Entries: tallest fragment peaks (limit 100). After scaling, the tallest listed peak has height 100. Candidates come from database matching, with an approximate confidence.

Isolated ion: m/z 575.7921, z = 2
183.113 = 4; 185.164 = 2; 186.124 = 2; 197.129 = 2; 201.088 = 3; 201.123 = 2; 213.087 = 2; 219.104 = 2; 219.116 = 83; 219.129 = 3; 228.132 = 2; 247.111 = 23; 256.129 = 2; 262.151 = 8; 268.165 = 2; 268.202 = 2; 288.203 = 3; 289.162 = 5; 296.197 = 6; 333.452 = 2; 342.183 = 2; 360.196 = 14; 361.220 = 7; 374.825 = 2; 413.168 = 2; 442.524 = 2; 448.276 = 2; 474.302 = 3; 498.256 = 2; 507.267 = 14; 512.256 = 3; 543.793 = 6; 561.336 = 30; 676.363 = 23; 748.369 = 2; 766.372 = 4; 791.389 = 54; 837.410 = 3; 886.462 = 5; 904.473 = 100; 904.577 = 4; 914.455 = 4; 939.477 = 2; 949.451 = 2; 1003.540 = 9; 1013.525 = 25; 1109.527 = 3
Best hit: M[Oxidation]VLDDSLVSR
Confidence: firm
PTMs: oxidation on M1
Calculated mass: 1149.5700 Da
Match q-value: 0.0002
From protein: Geranylgeranyl hydrogenase BchP, putative (CT1232, Q8KD24)
Position in protein: 107-116
Taxon: Chlorobaculum tepidum
Peaks accounted for: 904.473 is y8; 219.116 is a2; 791.389 is y7; 561.336 is y5; 676.363 is y6; 247.111 is b2; 360.196 is b3; 1003.540 is y9; 262.151 is y2; 361.220 is y3; 543.793 is precursor-64^2; 296.197 is b3-64; 886.462 is y8-18; 183.113 is b2-64; 474.302 is y4; 201.123 is int SL; 342.183 is b3-18

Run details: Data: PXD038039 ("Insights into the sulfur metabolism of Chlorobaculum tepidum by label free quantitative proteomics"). Taxon: Chlorobaculum tepidum TLS. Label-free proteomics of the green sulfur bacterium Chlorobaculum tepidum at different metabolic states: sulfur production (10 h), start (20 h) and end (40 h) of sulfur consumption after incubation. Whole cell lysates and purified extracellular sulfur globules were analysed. The sample: material: extracellular sulfur globules; time: 20 hours post incubation. The digestion used trypsin. MS2 fragmentation method: HCD.